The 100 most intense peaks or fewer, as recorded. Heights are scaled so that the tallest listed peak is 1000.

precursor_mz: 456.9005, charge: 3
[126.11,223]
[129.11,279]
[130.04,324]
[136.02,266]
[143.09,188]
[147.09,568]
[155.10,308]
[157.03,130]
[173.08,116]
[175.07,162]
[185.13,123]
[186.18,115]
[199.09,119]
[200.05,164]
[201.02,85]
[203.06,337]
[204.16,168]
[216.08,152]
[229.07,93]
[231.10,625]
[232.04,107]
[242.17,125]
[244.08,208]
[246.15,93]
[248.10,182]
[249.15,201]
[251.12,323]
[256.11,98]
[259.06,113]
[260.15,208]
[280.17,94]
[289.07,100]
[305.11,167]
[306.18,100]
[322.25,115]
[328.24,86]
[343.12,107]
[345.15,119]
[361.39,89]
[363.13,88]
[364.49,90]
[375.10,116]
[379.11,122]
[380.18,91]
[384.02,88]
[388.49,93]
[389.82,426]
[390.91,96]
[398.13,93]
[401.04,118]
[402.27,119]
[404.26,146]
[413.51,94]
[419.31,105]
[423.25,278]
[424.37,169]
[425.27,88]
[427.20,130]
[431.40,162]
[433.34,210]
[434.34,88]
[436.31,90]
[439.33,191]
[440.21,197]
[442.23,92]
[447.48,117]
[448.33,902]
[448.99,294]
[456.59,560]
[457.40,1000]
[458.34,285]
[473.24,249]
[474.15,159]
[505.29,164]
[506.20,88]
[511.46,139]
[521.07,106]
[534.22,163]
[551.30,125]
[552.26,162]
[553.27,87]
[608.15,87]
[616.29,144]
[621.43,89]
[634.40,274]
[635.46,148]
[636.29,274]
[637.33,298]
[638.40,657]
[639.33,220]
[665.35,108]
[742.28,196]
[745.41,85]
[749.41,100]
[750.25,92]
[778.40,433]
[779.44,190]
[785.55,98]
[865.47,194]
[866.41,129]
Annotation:
y1 +R	175.07
y3 +HQ	440.21
y7	778.40
y7++	389.82
y8 +S	865.47
y8++	433.34
b2 +VM	231.10
b7	745.41
a2	203.06
y7 M+1	779.44
y8 M+1	866.41
Suggested sequence: VMVC(pam)SPGLAHQR [likely]
Observed mass: 1367.680 Da

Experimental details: Digest: trypsin. The instrument was Orbitrap Fusion, and the fragmentation method was HCD. Fragment masses are of low resolution, good to about 0.5 m/z.